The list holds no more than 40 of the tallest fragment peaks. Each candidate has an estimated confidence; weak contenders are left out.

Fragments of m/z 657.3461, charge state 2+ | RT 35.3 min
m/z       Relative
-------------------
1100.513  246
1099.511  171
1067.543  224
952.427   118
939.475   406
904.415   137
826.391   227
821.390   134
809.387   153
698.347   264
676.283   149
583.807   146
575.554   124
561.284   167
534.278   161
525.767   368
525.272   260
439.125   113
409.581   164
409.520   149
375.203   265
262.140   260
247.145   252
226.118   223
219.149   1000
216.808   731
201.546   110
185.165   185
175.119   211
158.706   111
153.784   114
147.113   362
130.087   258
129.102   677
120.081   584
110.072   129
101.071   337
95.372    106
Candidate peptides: {"FVQLQHGEIDK": "confident, 99%"}
Formula: C59H92N16O18 | Monoisotopic mass: 1312.6776 Da | Error: +0.1 ppm | Intensity explained: 64% | Backbone bonds with an ion: 8 of 10 | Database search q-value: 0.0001 | Source protein: Cytoplasmic polyadenylation element-binding protein 4 (Cpeb4, Q7TN98) | Residues: 643-653
Peak identities: y1 147.11, y2 262.14, y5 561.28, y6 698.35, y9 1067.54, y9^2 534.28, y10^2 583.81, b2 247.15, b3 375.20, b8 939.48, y1-H2O 129.10, y1-NH3 130.09, y7-NH3 809.39, y9-H2O^2 525.27, y9-NH3^2 525.77, a2 219.15, imm(Q) 101.07, imm(H) 110.07, imm(F) 120.08

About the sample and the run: The specimen is from Mus musculus. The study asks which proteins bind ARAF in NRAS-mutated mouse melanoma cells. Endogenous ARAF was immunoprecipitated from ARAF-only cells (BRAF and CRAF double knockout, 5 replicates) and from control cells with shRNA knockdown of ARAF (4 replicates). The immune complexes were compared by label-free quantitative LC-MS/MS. The sample: strain: NRAS-mutated mouse melanoma cells; material: cultured melanoma cells; medium: HAM F-12 with 10% fetal bovine serum; extract: anti-ARAF immunoprecipitation, on-bead tryptic digest. enzyme=trypsin. How were the spectra acquired? On Q Exactive HF-X, using HCD.